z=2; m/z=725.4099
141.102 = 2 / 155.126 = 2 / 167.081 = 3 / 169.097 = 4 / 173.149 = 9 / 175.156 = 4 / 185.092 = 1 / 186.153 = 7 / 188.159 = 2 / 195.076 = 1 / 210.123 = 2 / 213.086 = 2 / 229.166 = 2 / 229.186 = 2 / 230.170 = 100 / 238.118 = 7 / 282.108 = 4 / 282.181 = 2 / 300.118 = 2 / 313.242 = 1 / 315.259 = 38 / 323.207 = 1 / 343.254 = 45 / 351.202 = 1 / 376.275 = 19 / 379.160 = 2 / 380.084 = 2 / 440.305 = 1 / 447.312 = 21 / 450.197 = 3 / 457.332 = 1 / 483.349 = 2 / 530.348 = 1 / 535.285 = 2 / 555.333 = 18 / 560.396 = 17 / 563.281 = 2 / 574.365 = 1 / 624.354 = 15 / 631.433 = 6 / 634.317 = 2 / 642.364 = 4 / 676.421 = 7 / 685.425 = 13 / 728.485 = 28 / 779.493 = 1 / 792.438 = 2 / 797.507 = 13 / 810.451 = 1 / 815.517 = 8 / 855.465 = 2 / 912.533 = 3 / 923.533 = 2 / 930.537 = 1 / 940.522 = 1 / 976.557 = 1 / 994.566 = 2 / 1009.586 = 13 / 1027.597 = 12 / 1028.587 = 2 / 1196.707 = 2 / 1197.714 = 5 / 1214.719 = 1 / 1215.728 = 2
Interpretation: (tmt)-LPDS(ph)PALAK(tmt)
Reliability: 99%
Modified residues: a TMT 6/10/11-plex tag on the N-terminus, phosphorylation on S4 and a TMT 6/10/11-plex tag on K9
Elemental formula: C57[13C]8H111N12[15N]2O20P
Calculated mass: 1448.8046 Da
Precursor mass error: +0.5 ppm
Matched intensity: 74%
Backbone bonds with an ion: 8 of 8
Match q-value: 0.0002
Protein match: Stromal interaction molecule 1 (STIM1, Q13586)
Taxon: Homo sapiens
Measured neutral mass: 1448.805 Da
Assignments:
141.102	internal PA-CO
169.097	internal PA
185.092	internal PD-CO
213.086	internal PD
230.170	intact tag
282.181	internal PAL
315.259	a(1)
343.254	b(1)
376.275	y(1)
380.084	internal PDS(ph)
440.305	b(2)
447.312	y(2)
555.333	b(3)
560.396	y(3)
624.354	b(4)-H3PO4
631.433	y(4)
676.421	precursor-H3PO4^2
728.485	y(5)
792.438	b(6)-H3PO4
797.507	y(6)-H3PO4
912.533	y(7)-H3PO4
976.557	b(8)-H3PO4
1009.586	y(8)-H3PO4

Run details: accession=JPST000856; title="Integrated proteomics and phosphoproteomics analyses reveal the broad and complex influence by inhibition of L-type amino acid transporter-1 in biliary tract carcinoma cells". The biological source of the sample is Homo sapiens. Experimental condition: strain: HuCCT1; material: biliary tract cancer cells; extract: IMAC phosphopeptide enrichment. Proteins were cut into peptides with trypsin. The instrument was Q Exactive.